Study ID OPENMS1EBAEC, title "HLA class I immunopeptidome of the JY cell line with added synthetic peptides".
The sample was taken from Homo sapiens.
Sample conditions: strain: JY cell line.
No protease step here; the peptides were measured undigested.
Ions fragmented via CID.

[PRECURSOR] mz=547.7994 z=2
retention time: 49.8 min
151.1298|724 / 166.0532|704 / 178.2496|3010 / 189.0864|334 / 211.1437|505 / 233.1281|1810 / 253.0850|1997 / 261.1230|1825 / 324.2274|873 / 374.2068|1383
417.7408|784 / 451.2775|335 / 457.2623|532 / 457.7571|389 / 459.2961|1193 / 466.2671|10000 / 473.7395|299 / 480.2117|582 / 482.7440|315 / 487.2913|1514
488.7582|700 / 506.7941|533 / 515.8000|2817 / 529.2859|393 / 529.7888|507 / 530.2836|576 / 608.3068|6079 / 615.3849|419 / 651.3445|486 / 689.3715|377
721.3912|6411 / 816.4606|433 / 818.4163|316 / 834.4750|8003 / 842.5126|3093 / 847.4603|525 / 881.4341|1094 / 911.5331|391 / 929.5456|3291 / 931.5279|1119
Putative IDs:
1. YPLLKNISM[Oxidation] (prob. 99%)
PTMs: oxidation on M9
Elemental formula: C50H83N11O14S
Calculated mass: 1093.5842 Da
Intensity explained: 85%
Cleavages seen: 7 of 8
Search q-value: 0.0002
From protein: Protein unc-13 homolog C (UNC13C, Q8NB66)
Position in protein: 2169-2177
Measured neutral mass: 1093.584 Da
Order not fixed by the main ion series: N6-I7
Assignments: y1 (166.0532) | y2 (253.0850) | y4 (480.2117) | y5 (608.3068) | y6 (721.3912) | y7 (834.4750) | y7^2 (417.7408) | y8 (931.5279) | y8^2 (466.2671) | b2 (261.1230) | b3 (374.2068) | b4 (487.2913) | b5 (615.3849) | b7 (842.5126) | b8 (929.5456) | y2-CH4SO (189.0864) | y7-H2O (816.4606) | y8-H2O^2 (457.2623) | y8-NH3^2 (457.7571) | b8-H2O (911.5331) | a2 (233.1281) | a4 (459.2961) | parent-CH4SO^2 (515.8000) | internal PL (211.1437) | internal PLL (324.2274)